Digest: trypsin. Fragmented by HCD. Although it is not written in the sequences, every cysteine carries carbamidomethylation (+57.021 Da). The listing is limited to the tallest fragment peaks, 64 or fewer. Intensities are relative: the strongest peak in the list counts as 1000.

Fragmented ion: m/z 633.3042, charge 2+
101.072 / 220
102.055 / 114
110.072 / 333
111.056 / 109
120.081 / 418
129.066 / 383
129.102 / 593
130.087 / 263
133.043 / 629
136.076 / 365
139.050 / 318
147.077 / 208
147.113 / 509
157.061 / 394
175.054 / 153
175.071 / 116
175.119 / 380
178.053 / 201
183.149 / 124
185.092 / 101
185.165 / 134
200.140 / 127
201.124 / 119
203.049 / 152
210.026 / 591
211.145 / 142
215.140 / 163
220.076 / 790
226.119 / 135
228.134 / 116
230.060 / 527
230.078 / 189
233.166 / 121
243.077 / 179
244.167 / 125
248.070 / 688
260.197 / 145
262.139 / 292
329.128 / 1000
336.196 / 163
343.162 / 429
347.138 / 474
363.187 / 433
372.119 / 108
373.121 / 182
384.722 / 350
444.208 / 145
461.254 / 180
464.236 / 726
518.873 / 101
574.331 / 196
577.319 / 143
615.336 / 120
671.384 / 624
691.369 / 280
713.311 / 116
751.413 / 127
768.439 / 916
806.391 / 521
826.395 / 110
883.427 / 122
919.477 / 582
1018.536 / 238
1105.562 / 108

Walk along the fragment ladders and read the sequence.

The precursor at m/z 633.3042, charge 2+, has a neutral mass of 1264.594 Da.

The y ions, taken from the C-terminus, build up from water plus a proton (19.018):
y1 147.113: +128.095 = K
y2 262.139: +115.026 = D
y3 363.187: +101.048 = T
y4 464.236: +101.049 = T
y5 577.319: +113.083 = L/I
y6 691.369: +114.050 = N
y7 806.391: +115.022 = D
y8 919.477: +113.086 = L/I
y9 1018.536: +99.059 = V
y10 1105.562: +87.026 = S
Beyond the last y ion, up to the whole peptide (MH+): 160.04 = C(+57.02)

Stepping through the b ions from the N-terminus, beginning from a proton (1.007):
b2 248.070: +247.063 = maybe C(+57.02) + S; order not shown
b3 347.138: +99.068 = V

The match is the peptide CSVLDNITTDK. Its calculated mass is 1264.597 Da. The steps do not tell L from I, so the letters chosen there are not shown by the ladders.

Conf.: high
Peak labels:
- y1-H2O, 129.102
- y1-NH3, 130.087
- a1, 133.043
- y1, 147.113
- internal NI-CO, 200.140
- internal IT, 215.140
- a2, 220.076
- internal NI, 228.134
- b2-H2O, 230.060
- internal DN, 230.078
- b2, 248.070
- y2, 262.139
- b3-H2O, 329.128
- internal LDN, 343.162
- b3, 347.138
- y3, 363.187
- internal DNIT, 444.208
- y4, 464.236
- y5, 577.319
- y6, 691.369
- y7, 806.391
- y8, 919.477
- y9, 1018.536
- y10, 1105.562